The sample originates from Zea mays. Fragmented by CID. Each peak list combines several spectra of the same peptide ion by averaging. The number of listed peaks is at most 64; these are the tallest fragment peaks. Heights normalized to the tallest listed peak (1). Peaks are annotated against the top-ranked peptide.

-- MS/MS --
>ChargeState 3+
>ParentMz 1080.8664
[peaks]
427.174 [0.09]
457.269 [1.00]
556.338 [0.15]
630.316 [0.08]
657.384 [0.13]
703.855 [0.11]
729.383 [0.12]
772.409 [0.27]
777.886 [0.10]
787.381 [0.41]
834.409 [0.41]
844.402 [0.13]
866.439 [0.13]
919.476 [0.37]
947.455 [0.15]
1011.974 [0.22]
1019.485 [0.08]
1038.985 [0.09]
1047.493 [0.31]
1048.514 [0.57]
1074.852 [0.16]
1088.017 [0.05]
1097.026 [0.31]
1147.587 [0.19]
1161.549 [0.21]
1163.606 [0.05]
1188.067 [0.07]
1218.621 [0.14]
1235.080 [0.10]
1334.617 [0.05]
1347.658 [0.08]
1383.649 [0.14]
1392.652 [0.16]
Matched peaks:
457.269	y4
556.338	y5 +V
657.384	y6 +T
772.409	y7 +D
919.476	y8 +F
1048.514	y9 +E
1147.587	y10 +V
1218.621	y11 +A
1347.658	y12 +E
787.381	y14²⁺ +PE
844.402	y15²⁺ +N
1188.067	y21²⁺
1019.485	y27³⁺
630.316	b6
729.383	b7 +V
866.439	b8 +H
1163.606	b11 +PSI
703.855	b13²⁺ +N(deam)Q
834.409	b15²⁺ +FN
947.455	b17²⁺ +PE
1011.974	b18²⁺ +E
1047.493	b19²⁺ +A
1097.026	b20²⁺ +V
1161.549	b21²⁺ +E
1235.080	b22²⁺ +F
1392.652	b25²⁺ +DTV
1038.985	b19-NH3²⁺
1088.017	b20-H2O²⁺
1334.617	b24-NH3²⁺
1383.649	b25-H2O²⁺
1074.852	p-H2O³⁺
427.174	int(PEEA)
Match: AITTGWVHPSIN(deam)QFNPEEAVEFDTVPNVK (likely, 65%) / AITTGWVHPSINQ(deam)FNPEEAVEFDTVPNVK (unlikely, 30%) / AITTGWVHPSINQFN(deam)PEEAVEFDTVPNVK (unlikely, 5%)
The site of the modification is ambiguous.